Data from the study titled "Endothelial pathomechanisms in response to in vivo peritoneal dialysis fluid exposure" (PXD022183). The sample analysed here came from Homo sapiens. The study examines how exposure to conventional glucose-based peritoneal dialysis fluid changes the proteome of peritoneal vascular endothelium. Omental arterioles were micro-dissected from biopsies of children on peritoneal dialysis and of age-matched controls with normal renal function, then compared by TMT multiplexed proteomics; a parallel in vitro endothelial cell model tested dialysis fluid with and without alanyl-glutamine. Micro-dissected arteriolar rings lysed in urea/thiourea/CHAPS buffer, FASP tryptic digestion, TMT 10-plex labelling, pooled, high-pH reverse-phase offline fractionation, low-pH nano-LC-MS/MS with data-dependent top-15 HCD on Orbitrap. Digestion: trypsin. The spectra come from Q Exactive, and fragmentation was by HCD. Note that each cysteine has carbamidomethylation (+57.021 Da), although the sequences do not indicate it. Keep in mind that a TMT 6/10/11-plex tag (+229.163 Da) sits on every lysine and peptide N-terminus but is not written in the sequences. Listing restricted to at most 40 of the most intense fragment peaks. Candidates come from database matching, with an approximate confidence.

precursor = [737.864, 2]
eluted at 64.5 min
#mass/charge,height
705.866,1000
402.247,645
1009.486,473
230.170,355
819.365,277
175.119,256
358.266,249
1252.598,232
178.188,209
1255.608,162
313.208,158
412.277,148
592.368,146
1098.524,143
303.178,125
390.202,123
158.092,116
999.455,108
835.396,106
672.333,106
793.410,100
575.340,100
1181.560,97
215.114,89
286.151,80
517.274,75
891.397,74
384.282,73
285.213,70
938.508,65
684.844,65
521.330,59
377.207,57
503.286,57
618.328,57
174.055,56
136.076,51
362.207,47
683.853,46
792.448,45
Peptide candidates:
* M(ox)VYW(diox)TDVAGR (0.90)
Share of listed intensity explained: 65%
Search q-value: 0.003
Source protein: Nidogen-2 (NID2, Q14112)
Order taken from the database: Y3-T5, A8-G9
Ion assignments: 136.076 = immonium Y, 158.092 = y1-NH3, 175.119 = y1, 215.114 = y2-NH3, 230.170 = whole tag, 286.151 = y3-NH3, 303.178 = y3, 377.207 = b1, 402.247 = y4, 412.277 = b2-CH4SO, 517.274 = y5, 575.340 = b3-CH4SO, 705.866 = prec-CH4SO^2, 793.410 = b4-CH4SO, 819.365 = y7-NH3, 999.455 = y8, 1009.486 = b6-CH4SO, 1098.524 = y9